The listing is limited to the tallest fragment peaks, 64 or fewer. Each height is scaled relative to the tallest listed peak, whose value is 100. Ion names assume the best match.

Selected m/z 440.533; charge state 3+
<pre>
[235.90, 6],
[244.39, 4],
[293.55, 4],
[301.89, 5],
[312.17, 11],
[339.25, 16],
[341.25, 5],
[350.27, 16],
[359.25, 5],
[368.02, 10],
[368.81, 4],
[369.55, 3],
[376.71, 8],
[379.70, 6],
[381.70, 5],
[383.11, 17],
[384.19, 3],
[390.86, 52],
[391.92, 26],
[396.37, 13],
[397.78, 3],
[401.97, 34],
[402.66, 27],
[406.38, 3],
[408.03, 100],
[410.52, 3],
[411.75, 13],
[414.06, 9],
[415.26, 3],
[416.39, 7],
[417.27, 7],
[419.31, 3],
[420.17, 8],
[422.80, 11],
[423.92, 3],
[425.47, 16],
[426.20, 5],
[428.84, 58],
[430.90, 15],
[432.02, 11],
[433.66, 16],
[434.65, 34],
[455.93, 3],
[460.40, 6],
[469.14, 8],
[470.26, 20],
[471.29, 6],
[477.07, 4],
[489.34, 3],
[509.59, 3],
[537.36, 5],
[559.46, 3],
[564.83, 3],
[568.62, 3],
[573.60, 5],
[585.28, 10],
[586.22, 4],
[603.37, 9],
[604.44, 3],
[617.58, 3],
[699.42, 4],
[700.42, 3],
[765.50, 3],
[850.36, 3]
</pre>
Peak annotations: 312.17 [y_2 +HR] | 383.11 [y_3 +A] | 470.26 [y_4 +S] | 585.28 [y_5 +D] | 699.42 [y_6 +N] | 350.27 [y_6^2+] | 368.02 [b_6^2+] | 850.36 [b_7 +D] | 469.14 [b_8^2+ +S] | 339.25 [b_3-98] | 376.71 [b_7-98^2+] | 455.93 [b_9-98^2+] | 420.17 [b_3-17 or b_8-98^2+] | 408.03 [prec-98^3+] | 434.65 [prec-18^3+] | 384.19 [y_3 iso1] | 471.29 [y_4 iso1] | 586.22 [y_5 iso1]
Leading candidate: LRS[Phospho]PSNDSAHR [0.85]; or LRSPS[Phospho]NDSAHR [0.15]
The site of the modification is ambiguous.
Molecular formula: C49H83N20O21P | Precursor neutral mass: 1318.577 Da | Residues the ladder does not order: L1-S5, H10-R11

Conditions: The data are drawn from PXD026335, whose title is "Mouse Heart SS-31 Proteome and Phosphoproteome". This sample is of Mus musculus origin. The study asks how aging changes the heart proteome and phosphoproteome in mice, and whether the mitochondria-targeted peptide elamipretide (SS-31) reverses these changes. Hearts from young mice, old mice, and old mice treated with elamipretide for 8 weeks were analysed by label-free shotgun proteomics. Peptides were produced with trypsin as the protease. Fragmented by CID. The fragment scans are low resolution (about ±0.5 m/z).